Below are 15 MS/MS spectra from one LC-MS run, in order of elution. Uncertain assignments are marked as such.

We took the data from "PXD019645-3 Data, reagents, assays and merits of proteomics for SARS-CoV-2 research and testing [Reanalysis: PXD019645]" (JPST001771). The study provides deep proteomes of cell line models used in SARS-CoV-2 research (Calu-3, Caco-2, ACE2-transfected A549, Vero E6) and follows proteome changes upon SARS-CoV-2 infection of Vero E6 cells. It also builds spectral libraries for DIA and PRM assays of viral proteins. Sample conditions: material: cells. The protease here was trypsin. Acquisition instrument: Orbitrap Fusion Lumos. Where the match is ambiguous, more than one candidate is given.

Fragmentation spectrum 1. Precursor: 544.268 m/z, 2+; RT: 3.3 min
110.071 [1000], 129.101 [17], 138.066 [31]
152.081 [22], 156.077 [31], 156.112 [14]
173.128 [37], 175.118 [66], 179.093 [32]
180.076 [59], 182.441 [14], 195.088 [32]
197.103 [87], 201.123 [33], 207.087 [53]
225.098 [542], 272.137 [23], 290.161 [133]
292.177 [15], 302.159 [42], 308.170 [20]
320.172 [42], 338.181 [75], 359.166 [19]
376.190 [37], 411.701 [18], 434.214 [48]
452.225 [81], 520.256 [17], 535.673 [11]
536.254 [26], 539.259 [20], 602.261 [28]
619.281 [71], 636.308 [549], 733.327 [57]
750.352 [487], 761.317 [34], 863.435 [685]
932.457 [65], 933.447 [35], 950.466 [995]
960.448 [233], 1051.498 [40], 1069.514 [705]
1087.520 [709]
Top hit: HSINPYSNR (secure, 99%)
Elemental formula: C46H70N16O15
Bond coverage: 7 of 8
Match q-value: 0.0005
Ions assigned: 110.071 is Imm-H; 950.466 is y8; 1087.520 is p; 863.435 is y7; 636.308 is y5; 225.098 is b2; 750.352 is y6; 197.103 is a2; 452.225 is b4; 338.181 is b3; 619.281 is y5-NH3; 175.118 is y1; 932.457 is y8-H2O; 733.327 is y6-NH3; 207.087 is b2-H2O; 434.214 is b4-H2O; 320.172 is b3-H2O; 376.190 is y3; 173.128 is SI-CO internal; 933.447 is y8-NH3; 201.123 is SI internal; 272.137 is y2-NH3; 539.259 is y4; 359.166 is y3-NH3

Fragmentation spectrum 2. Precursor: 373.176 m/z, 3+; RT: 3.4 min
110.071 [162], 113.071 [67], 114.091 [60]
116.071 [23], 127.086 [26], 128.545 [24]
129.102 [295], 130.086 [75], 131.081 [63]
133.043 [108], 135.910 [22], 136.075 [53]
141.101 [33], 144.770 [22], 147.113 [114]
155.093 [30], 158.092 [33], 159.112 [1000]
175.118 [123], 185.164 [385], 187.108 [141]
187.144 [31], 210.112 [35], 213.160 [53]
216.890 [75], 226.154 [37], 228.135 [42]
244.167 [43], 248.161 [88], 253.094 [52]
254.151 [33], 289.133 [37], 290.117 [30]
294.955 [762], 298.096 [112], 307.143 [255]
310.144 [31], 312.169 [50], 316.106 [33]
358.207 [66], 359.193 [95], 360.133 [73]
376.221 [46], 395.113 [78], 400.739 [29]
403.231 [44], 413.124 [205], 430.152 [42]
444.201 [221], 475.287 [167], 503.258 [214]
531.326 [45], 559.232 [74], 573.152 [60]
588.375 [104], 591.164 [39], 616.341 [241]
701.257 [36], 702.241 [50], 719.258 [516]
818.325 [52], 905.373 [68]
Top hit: LVSVC(+57.02)DHC(+57.02)K (secure, 99%)
Elemental formula: C45H76N14O15S2
Bond coverage: 7 of 8
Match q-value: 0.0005
Ions assigned: 719.258 is y5; 185.164 is a2; 129.102 is y1-H2O; 307.143 is y2; 444.201 is y3; 413.124 is C(+57.02)DH internal; 110.071 is Imm-H; 147.113 is y1; 133.043 is Imm-C(cam); 130.086 is y1-NH3; 559.232 is y4; 360.133 is y5++; 573.152 is C(+57.02)DHC(+57.02) internal; 213.160 is b2; 818.325 is y6; 702.241 is y5-NH3; 289.133 is y2-H2O; 701.257 is y5-H2O; 290.117 is y2-NH3

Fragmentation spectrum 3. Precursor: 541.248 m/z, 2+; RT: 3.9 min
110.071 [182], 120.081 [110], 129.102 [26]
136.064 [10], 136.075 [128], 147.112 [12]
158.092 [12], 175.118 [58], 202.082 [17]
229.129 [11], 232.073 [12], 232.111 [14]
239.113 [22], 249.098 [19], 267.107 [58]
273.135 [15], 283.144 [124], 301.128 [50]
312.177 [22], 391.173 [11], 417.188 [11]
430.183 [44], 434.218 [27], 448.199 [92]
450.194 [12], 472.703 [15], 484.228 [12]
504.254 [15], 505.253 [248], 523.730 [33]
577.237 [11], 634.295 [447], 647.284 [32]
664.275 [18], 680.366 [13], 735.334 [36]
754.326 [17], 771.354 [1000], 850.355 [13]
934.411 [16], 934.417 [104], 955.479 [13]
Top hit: FYHEAC(+57.02)VR (secure, 99%)
Elemental formula: C48H68N14O13S
Bond coverage: 6 of 7
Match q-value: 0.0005
Ions assigned: 771.354 is y6; 634.295 is y5; 505.253 is y4; 110.071 is Imm-H; 136.075 is Imm-Y; 283.144 is a2; 120.081 is Imm-F; 934.417 is y7; 448.199 is b3; 267.107 is HE internal; 175.118 is y1; 301.128 is YH internal; 430.183 is b3-H2O; 434.218 is y3; 239.113 is HE-CO internal; 249.098 is HE-H2O internal; 754.326 is y6-NH3; 273.135 is YH-CO internal; 232.073 is AC(+57.02) internal; 158.092 is y1-NH3; 577.237 is b4; 417.188 is y3-NH3

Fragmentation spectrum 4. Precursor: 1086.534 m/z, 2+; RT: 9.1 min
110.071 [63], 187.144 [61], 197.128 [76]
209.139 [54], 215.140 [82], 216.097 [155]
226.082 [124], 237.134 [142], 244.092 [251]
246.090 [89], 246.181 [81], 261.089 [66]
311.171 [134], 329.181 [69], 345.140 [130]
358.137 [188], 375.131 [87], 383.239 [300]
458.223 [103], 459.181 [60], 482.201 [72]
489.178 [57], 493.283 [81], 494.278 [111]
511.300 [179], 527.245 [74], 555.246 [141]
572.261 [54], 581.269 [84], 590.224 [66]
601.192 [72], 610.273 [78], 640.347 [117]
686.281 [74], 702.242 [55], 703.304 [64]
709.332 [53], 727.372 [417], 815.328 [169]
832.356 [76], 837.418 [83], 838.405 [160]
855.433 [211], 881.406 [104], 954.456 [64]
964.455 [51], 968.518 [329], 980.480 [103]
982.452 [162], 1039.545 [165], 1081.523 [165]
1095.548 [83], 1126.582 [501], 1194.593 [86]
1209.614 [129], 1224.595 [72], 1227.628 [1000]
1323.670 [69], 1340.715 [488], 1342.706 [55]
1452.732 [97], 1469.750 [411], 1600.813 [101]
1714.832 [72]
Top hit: LTNENMEITSALQSEQHVK (secure, 99%)
Elemental formula: C90H150N26O34S
Bond coverage: 16 of 18
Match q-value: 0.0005
Ions assigned: 1227.628 is y11; 1126.582 is y10; 1340.715 is y12; 727.372 is y6; 1469.750 is y13; 968.518 is y8; 383.239 is y3; 244.092 is NE internal; 855.433 is y7; 358.137 is NEN internal; 511.300 is y4; 815.328 is b7-NH3; 1039.545 is y9; 838.405 is y7-NH3; 216.097 is TN internal; 237.134 is HV internal; 555.246 is b5-NH3; 311.171 is b3-H2O; 345.140 is TNE internal; 1209.614 is y11-H2O; 226.082 is NE-H2O internal; 640.347 is y5; 494.278 is y4-NH3; 458.223 is b4; 1600.813 is y14; 1452.732 is y13-NH3; 246.090 is NM internal; 375.131 is ENM internal; 837.418 is y7-H2O; 215.140 is b2; 246.181 is y2; 493.283 is y4-H2O; 832.356 is b7; 197.128 is b2-H2O; 686.281 is b6-NH3; 482.201 is SEQH internal; 1714.832 is y15; 329.181 is b3; 1323.670 is y12-NH3; 261.089 is ME internal; 703.304 is b6; 110.071 is Imm-H; 187.144 is a2; 459.181 is TNEN internal; 489.178 is NENM internal; 209.139 is HV-CO internal; 572.261 is b5

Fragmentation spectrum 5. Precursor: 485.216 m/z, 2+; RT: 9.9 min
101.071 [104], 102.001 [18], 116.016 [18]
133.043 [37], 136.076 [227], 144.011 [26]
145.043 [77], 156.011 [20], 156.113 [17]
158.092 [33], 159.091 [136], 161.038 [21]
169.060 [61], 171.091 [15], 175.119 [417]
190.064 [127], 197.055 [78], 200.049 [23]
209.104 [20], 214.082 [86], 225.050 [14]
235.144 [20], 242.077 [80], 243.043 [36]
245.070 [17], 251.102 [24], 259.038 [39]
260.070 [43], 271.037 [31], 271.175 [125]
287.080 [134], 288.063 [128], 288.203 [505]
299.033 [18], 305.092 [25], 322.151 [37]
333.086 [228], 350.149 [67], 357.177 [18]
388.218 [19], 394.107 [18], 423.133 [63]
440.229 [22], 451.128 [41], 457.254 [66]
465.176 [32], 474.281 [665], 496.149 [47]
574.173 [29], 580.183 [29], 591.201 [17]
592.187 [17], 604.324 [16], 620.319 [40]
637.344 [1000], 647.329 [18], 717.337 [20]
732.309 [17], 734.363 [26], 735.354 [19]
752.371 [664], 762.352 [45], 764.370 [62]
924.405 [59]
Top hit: DGC(+57.02)YWIR (probable, 90%)
Elemental formula: C43H60N12O12S
Bond coverage: 4 of 6
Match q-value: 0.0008
Ions assigned: 637.344 is y4; 474.281 is y3; 288.203 is y2; 175.119 is y1; 333.086 is b3; 136.076 is Imm-Y; 159.091 is Imm-W; 271.175 is y2-NH3; 350.149 is YW internal; 457.254 is y3-NH3; 496.149 is b4; 620.319 is y4-NH3; 133.043 is Imm-C(cam); 158.092 is y1-NH3; 305.092 is a3

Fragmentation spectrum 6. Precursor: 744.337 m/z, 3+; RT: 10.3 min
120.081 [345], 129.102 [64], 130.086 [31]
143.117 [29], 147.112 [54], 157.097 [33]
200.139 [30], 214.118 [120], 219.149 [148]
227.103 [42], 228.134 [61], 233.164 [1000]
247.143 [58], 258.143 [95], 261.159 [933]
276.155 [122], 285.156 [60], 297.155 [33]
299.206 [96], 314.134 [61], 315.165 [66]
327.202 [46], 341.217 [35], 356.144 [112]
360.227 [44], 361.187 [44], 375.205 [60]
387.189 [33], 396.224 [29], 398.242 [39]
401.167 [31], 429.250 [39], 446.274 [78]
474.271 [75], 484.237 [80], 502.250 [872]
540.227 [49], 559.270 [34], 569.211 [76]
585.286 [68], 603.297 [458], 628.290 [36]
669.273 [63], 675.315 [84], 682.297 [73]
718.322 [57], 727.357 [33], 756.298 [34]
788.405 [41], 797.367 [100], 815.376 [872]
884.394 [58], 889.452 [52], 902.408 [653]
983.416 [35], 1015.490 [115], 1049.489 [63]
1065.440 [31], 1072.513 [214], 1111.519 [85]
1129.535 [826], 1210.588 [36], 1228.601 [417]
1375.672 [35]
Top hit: HC(+57.02)EAAIGNETVC(+57.02)TLWQEGR (uncertain, 45%) / HC(+57.02)EAALGNETVC(+57.02)TLWQEGR (uncertain, 45%)
Ions assigned for the first candidate: 675.315 is y5; 569.211 is b5; 682.297 is b6; 1049.489 is y8; 889.452 is y7; 361.187 is y3; 788.405 is y6; 1065.440 is b10-H2O

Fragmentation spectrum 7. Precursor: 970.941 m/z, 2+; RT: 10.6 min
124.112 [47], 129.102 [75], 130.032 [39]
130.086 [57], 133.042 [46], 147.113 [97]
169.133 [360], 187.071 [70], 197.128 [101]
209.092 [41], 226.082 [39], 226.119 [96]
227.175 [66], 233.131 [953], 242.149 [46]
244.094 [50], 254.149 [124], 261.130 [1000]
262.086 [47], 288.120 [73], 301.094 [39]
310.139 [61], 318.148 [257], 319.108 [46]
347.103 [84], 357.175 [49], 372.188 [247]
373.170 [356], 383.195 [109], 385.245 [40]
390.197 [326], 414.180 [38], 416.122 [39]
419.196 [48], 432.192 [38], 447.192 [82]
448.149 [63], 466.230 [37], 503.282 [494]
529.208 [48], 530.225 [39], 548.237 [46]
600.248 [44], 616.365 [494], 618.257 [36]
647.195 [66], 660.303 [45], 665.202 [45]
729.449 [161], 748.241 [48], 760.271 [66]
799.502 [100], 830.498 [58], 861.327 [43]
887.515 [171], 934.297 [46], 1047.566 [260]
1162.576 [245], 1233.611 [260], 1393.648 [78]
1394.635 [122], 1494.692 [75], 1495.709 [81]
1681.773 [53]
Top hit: M(+15.99)LGETC(+57.02)ADC(+57.02)GTILLQDK (secure, 99%)
Elemental formula: C78H133N21O30S3
Bond coverage: 13 of 16
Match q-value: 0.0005
Ions assigned: 261.130 is b2; 233.131 is a2; 503.282 is y4; 616.365 is y5; 373.170 is y3-NH3; 390.197 is y3; 1233.611 is y11; 318.148 is b3; 372.188 is y3-H2O; 1162.576 is y10; 887.515 is y8; 729.449 is y6; 254.149 is b3-CH4SO; 383.195 is b4-CH4SO; 197.128 is b2-CH4SO; 147.113 is y1; 347.103 is C(+57.02)AD internal; 447.192 is b4; 1393.648 is y12; 129.102 is y1-H2O; 1494.692 is y13; 288.120 is GET internal; 187.071 is GE internal; 227.175 is IL internal; 448.149 is GETC(+57.02) internal; 830.498 is y7; 130.086 is y1-NH3; 244.094 is QD internal; 357.175 is LQD internal; 419.196 is a4; 262.086 is TC(+57.02) internal; 133.042 is Imm-C(cam); 242.149 is LQ internal; 548.237 is b5; 319.108 is C(+57.02)GT internal; 385.245 is GTIL internal; 301.094 is C(+57.02)GT-H2O internal; 530.225 is b5-H2O; 432.192 is C(+57.02)GTI internal

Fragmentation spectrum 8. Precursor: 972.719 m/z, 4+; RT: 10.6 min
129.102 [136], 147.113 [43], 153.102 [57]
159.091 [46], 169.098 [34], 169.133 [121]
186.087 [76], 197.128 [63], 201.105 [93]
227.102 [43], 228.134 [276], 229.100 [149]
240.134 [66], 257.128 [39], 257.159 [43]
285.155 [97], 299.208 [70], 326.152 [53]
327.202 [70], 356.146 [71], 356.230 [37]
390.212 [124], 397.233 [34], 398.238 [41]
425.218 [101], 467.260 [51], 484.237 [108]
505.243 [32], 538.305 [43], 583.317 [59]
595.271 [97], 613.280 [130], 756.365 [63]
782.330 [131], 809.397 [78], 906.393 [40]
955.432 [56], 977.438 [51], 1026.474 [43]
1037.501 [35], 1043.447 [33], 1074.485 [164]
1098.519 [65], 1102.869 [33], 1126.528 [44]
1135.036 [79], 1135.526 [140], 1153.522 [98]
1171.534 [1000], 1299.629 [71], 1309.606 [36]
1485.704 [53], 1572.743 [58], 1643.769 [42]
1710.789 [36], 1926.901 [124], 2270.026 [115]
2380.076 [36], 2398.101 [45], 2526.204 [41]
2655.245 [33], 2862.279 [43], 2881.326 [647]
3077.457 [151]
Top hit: GGLVGQAPMPVPEEKEPASSPWASGEKPPAGSEQDGWK (secure, 99%)
Elemental formula: C171H259N45O57S
Bond coverage: 21 of 37
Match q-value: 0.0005
Ions assigned: 1171.534 is y11; 2881.326 is y27; 228.134 is b3; 1074.485 is y10; 3077.457 is y29; 229.100 is PM internal; 129.102 is y1-H2O; 613.280 is PEEKE internal; 390.212 is y3; 1926.901 is y18; 169.133 is PV-CO internal; 484.237 is PEEK internal; 1153.522 is y11-H2O; 285.155 is VGQ internal; 201.105 is PM-CO internal; 1135.036 is y22++; 186.087 is GQ internal; 356.146 is PEE internal; 1299.629 is y12; 299.208 is a4; 327.202 is b4; 197.128 is PV internal; 583.317 is b7; 1572.743 is y15; 955.432 is y18-NH3++; 326.152 is PMP internal; 1485.704 is y14; 977.438 is y9; 159.091 is Imm-W; 2398.101 is y23; 1126.528 is y22-NH3++; 147.113 is y1; 1026.474 is y29+++; 227.102 is PE internal; 1643.769 is y16; 398.238 is LVGQ internal; 2526.204 is y24; 906.393 is y8; 2380.076 is y23-H2O; 169.098 is AP internal; 2655.245 is y25; 505.243 is y4

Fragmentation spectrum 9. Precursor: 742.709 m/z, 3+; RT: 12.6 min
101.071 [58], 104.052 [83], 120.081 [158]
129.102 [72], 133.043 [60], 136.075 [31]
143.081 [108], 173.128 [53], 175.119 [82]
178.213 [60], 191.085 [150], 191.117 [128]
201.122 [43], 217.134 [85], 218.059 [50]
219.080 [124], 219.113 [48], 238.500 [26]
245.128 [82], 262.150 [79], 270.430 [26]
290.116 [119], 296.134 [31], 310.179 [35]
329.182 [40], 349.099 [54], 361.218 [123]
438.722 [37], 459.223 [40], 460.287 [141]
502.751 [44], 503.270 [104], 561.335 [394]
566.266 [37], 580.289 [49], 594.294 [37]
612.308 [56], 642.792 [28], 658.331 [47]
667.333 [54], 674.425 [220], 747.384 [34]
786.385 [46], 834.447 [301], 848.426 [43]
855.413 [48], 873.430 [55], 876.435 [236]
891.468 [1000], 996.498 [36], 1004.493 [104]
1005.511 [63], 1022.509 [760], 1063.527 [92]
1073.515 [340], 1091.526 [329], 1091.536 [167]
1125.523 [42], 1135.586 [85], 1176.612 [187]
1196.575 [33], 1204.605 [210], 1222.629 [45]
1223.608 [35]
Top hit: AFQRPFEQSLMGC(+57.02)LTVVSR (secure, 99%)
Elemental formula: C97H156N28O28S2
Bond coverage: 15 of 18
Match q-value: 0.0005
Ions assigned: 891.468 is y8; 1022.509 is y9; 561.335 is y5; 1073.515 is b9-H2O; 1091.526 is b9; 834.447 is y7; 876.435 is b7; 674.425 is y6; 1204.605 is b10; 1176.612 is a10; 120.081 is Imm-F; 460.287 is y4; 191.117 is a2; 361.218 is y3; 503.270 is b4; 1004.493 is b8; 1063.527 is a9; 1135.586 is y10; 104.052 is Imm-M; 245.128 is y2-NH3; 175.119 is y1; 262.150 is y2; 133.043 is Imm-C(cam); 101.071 is Imm-Q; 349.099 is MGC(+57.02) internal; 667.333 is y12-NH3++; 173.128 is SL-CO internal; 218.059 is GC(+57.02) internal; 219.113 is b2; 1222.629 is y11; 502.751 is b8++; 201.122 is SL internal; 329.182 is QSL internal; 438.722 is b7++; 594.294 is b10-NH3++; 747.384 is b6

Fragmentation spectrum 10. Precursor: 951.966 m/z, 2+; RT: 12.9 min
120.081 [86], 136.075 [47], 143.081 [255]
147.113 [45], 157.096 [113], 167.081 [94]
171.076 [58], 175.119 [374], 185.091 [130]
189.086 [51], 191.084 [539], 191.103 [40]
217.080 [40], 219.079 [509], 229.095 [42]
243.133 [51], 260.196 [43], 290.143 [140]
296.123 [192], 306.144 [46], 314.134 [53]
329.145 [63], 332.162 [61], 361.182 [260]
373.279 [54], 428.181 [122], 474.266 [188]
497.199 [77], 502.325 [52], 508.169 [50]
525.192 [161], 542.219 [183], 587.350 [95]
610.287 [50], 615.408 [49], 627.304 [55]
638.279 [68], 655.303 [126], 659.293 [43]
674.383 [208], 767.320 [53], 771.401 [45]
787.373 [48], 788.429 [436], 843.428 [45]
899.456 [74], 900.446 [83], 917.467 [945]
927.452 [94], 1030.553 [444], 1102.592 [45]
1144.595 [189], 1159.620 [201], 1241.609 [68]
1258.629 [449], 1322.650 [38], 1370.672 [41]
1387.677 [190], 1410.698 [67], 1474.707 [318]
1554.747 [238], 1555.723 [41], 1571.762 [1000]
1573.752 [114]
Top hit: SMLPSENNIENSLLADR (secure, 99%)
Elemental formula: C78H131N23O30S
Bond coverage: 15 of 16
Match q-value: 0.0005
Ions assigned: 1571.762 is y14; 917.467 is y8; 191.084 is a2; 219.079 is b2; 1258.629 is y11; 1030.553 is y9; 788.429 is y7; 175.119 is y1; 1474.707 is y13; 361.182 is y3; 1554.747 is y14-NH3; 674.383 is y6; 296.123 is PSE-H2O internal; 1387.677 is y12; 1144.595 is y10; 474.266 is y4; 542.219 is PSENN internal; 290.143 is y2; 185.091 is PS internal; 655.303 is PSENNI internal; 157.096 is PS-CO internal; 587.350 is y5; 167.081 is PS-H2O internal; 900.446 is y8-NH3; 899.456 is y8-H2O; 1241.609 is y11-NH3; 332.162 is b3; 314.134 is PSE internal; 243.133 is IE internal; 189.086 is SE-CO internal; 771.401 is y7-NH3; 229.095 is NN internal; 217.080 is SE internal

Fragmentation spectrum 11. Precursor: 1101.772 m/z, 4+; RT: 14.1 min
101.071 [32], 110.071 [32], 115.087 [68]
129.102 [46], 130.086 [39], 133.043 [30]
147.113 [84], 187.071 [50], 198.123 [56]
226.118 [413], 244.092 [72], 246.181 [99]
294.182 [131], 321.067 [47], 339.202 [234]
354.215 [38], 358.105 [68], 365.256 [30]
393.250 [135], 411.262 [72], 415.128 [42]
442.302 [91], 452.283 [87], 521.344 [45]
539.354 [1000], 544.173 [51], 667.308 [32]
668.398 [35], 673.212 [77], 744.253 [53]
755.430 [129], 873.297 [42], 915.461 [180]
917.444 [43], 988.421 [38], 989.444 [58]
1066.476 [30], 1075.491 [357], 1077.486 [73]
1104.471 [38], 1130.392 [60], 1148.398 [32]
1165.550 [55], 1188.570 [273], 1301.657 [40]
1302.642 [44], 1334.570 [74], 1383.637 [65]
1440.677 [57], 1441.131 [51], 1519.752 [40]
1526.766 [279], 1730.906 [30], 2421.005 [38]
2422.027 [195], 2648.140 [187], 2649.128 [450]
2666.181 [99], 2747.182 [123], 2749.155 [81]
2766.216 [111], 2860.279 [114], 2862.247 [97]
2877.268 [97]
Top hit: QDMGEEAEEEPQKVNGEVSHVDIDVLPQIIC(+57.02)C(+57.02)SEPPVVK (probable, 90%)
Elemental formula: C186H299N49O68S3
Bond coverage: 13 of 38
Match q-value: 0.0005
Ions assigned: 539.354 is y5; 2649.128 is b24-NH3; 226.118 is PQ internal; 1075.491 is y9; 1526.766 is y13; 1188.570 is y10; 339.202 is LPQ internal; 2648.140 is b24-H2O; 915.461 is y8; 393.250 is PPVV internal; 294.182 is PPV internal; 755.430 is y7; 2747.182 is b25-H2O; 2860.279 is b26-H2O; 246.181 is y2; 442.302 is y4; 452.283 is LPQI internal; 147.113 is y1; 673.212 is b6-NH3; 244.092 is b2; 358.105 is b3-NH3; 1130.392 is b10-H2O; 198.123 is PQ-CO internal; 744.253 is b7-NH3; 544.173 is b5-NH3; 187.071 is GE internal; 321.067 is C(+57.02)C(+57.02) internal; 129.102 is y1-H2O; 873.297 is b8-NH3; 415.128 is b4-NH3; 1301.657 is y11; 130.086 is y1-NH3; 2421.005 is b22-NH3; 354.215 is PQK internal; 668.398 is y6; 1148.398 is b10; 110.071 is Imm-H; 101.071 is a1; 133.043 is Imm-C(cam)

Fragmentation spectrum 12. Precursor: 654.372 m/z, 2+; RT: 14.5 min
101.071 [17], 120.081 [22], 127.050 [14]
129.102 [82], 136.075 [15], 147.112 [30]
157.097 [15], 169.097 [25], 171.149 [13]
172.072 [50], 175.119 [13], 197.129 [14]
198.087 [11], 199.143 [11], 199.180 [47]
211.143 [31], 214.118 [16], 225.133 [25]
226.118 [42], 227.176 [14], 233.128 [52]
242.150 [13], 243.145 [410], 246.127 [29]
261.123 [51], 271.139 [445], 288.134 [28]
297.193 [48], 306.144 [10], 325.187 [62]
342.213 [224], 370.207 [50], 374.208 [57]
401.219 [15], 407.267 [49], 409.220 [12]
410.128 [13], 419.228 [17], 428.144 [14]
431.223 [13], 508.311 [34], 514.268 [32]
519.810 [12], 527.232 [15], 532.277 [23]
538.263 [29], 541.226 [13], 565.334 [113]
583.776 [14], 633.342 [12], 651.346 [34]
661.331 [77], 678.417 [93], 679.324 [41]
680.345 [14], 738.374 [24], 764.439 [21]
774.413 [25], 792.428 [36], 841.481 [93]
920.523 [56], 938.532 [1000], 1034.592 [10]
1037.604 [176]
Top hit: GGGVVPYLGTFLK (secure, 99%)
Elemental formula: C63H98N14O16
Bond coverage: 9 of 12
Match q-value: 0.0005
Ions assigned: 938.532 is y8; 271.139 is b4; 243.145 is a4; 342.213 is a5; 1037.604 is y9; 565.334 is y5; 678.417 is y6; 841.481 is y7; 129.102 is y1-H2O; 374.208 is PYL internal; 920.523 is y8-H2O; 233.128 is PY-CO internal; 261.123 is PY internal; 370.207 is b5; 172.072 is b3; 407.267 is y3; 508.311 is y4; 147.112 is y1; 288.134 is GTF-H2O internal; 532.277 is PYLGT internal; 120.081 is Imm-F; 419.228 is LGTF internal; 214.118 is GGV internal; 136.075 is Imm-Y; 157.097 is GV internal; 197.129 is VP internal; 171.149 is VV-CO internal; 199.143 is VV internal; 306.144 is GTF internal

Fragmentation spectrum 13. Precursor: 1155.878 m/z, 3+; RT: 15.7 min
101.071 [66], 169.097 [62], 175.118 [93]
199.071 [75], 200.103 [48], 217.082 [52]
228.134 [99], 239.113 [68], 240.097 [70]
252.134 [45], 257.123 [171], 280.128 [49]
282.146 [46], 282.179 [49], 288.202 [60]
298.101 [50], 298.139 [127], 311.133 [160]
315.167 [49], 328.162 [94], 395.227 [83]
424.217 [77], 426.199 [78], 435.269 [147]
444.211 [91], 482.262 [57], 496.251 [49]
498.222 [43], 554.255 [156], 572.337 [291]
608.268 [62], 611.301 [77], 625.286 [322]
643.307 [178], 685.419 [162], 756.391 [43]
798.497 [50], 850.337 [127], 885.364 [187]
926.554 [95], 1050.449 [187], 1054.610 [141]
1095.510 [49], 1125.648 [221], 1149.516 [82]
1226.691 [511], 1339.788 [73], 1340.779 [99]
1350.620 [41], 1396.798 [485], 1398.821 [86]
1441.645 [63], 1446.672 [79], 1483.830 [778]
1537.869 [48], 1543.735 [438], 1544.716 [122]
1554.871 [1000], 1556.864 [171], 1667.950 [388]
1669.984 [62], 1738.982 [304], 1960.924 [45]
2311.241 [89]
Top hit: HC(+57.02)SLLC(+57.02)NPLSC(+57.02)VPALEAPPSLVSLGC(+57.02)SGGC(+57.02)PR (probable, 90%)
Elemental formula: C144H237N43O46S5
Bond coverage: 12 of 31
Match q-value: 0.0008
Ions assigned: 1543.735 is y15; 1050.449 is y10; 885.364 is b7; 850.337 is y8; 175.118 is y1; 1149.516 is y11; 1446.672 is y14; 611.301 is b5; 1441.645 is b12; 298.101 is b2; 1095.510 is b9; 498.222 is b4

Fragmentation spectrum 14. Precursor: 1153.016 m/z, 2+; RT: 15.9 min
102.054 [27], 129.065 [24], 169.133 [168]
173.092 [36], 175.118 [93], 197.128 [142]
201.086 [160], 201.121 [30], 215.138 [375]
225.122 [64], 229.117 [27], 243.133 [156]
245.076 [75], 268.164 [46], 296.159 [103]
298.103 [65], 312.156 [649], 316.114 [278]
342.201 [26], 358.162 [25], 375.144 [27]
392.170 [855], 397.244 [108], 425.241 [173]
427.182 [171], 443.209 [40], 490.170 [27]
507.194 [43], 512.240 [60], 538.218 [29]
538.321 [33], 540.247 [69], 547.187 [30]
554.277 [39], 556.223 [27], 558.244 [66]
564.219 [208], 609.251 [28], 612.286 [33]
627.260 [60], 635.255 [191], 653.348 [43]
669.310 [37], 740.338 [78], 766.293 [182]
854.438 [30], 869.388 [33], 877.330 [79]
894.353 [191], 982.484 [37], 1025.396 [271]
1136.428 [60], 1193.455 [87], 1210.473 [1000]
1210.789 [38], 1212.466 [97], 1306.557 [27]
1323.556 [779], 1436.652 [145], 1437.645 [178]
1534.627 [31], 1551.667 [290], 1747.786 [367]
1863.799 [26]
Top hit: EIAEDPVDILGQMQMAGDGC(+57.02)R (secure, 99%)
Elemental formula: C93H153N27O35S3
Bond coverage: 15 of 20
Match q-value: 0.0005
Ions assigned: 1210.473 is y11; 392.170 is y3; 1323.556 is y12; 312.156 is DPV internal; 215.138 is a2; 1747.786 is y16; 1551.667 is y14; 316.114 is AED internal; 1025.396 is y9; 564.219 is y5; 894.353 is y8; 635.255 is y6; 766.293 is y7; 1437.645 is y13 isotope; 425.241 is PVDI internal; 427.182 is DPVD internal; 169.133 is PV-CO internal; 201.086 is AE internal; 243.133 is b2; 1436.652 is y13; 197.128 is PV internal; 296.159 is b3-H2O; 175.118 is y1; 1193.455 is y11-NH3; 877.330 is y8-NH3; 245.076 is ED internal; 558.244 is b5; 298.103 is AED-H2O internal; 225.122 is b2-H2O; 1136.428 is y10-NH3; 507.194 is y4; 443.209 is b4; 173.092 is AE-CO internal; 869.388 is b8; 538.321 is PVDIL internal; 201.121 is DI-CO internal; 547.187 is y5-NH3; 375.144 is y3-NH3; 102.054 is a1; 229.117 is DI internal; 490.170 is y4-NH3; 342.201 is DIL internal; 129.065 is AG internal

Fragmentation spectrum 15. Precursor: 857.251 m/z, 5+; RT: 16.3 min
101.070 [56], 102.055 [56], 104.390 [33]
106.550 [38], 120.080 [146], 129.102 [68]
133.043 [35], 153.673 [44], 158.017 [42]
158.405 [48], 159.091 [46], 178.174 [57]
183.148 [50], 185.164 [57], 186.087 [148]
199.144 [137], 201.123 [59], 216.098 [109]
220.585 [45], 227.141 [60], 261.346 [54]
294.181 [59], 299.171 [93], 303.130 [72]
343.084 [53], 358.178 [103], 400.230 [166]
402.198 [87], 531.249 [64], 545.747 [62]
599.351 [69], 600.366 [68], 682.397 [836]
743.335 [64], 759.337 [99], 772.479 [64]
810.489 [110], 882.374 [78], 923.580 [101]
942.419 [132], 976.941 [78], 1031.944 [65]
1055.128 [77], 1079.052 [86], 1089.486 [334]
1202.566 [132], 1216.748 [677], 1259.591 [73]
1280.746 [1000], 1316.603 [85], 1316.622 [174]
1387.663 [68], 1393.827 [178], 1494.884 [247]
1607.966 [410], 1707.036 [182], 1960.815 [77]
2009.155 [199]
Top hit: TPELRDDDFLGGAEC(+57.02)SLGQIVSSQVLTLPLM(+15.99)LKPGKPAGR (probable, 90%)
Elemental formula: C186H309N51O60S2
Bond coverage: 18 of 39
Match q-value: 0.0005
Ions assigned: 1280.746 is y12; 682.397 is y7; 1216.748 is y12-CH4SO; 1607.966 is y15; 1089.486 is b9; 1494.884 is y14; 2009.155 is y19; 1707.036 is y16; 1393.827 is y13; 400.230 is y4; 186.087 is GQ internal; 120.080 is Imm-F; 1202.566 is b10; 942.419 is b8; 810.489 is y8; 216.098 is SQ internal; 358.178 is PLM(+15.99) internal; 923.580 is y9; 299.171 is b5++; 402.198 is VSSQ internal; 1316.603 is b12; 882.374 is b16++; 1259.591 is b11; 303.130 is SSQ internal; 1387.663 is b13; 201.123 is SL internal; 101.070 is Imm-Q; 102.055 is Imm-E; 133.043 is Imm-C(cam)